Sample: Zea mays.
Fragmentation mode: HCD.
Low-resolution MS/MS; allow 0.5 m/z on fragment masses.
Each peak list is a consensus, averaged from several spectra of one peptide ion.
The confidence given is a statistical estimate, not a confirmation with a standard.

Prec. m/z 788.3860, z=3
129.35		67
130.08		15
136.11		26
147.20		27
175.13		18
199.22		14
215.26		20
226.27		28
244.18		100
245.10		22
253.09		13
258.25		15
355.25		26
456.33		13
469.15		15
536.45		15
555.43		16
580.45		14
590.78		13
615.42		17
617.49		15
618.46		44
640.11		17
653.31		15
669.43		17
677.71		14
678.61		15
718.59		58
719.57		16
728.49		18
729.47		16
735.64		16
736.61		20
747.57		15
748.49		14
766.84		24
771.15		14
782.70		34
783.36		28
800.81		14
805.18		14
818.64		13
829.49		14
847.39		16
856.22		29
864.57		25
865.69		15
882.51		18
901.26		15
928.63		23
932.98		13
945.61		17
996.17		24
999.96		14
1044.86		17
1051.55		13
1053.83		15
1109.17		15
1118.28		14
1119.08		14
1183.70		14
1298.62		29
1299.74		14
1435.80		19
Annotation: 147.20 [y1 +K] | 244.18 [y2 +P] | 536.45 [y4 +YE] | 736.61 [y6 +TV] | 1183.70 [y10] | 1298.62 [y11 +D] | 1435.80 [y12 +H] | 718.59 [y12++] | 818.64 [y14++ +TV] | 1053.83 [y18++] | 1118.28 [y19++ +E] | 258.25 [b2 +KE] | 615.42 [b5 +EDI] | 728.49 [b6 +I] | 829.49 [b7 +T] | 928.63 [b8 +V] | 590.78 [b10++ +HD] | 996.17 [b17++] | 226.27 [y2-H2O] | 355.25 [y3-H2O] | 618.46 [y5-NH3] | 856.22 [b15-H2O++] | 1051.55 [b18-H2O++] | 129.35 [y1-H2O or b2++] | 1109.17 [b19++ or y19-H2O++] | 782.70 [precursor-H2O+++] | 136.11 [imm Y] | 1299.74 [y11 isotope]
Candidate sequences:
1) KEEDIITVHDSSC[Carbamidomethyl]LTVYEPK: near certain, 99%
PTMs: carbamidomethylation on C13 | Bonds covered: 13 of 19 | Order not fixed by the main ion series: E3-I5, S11-L14, T15-V16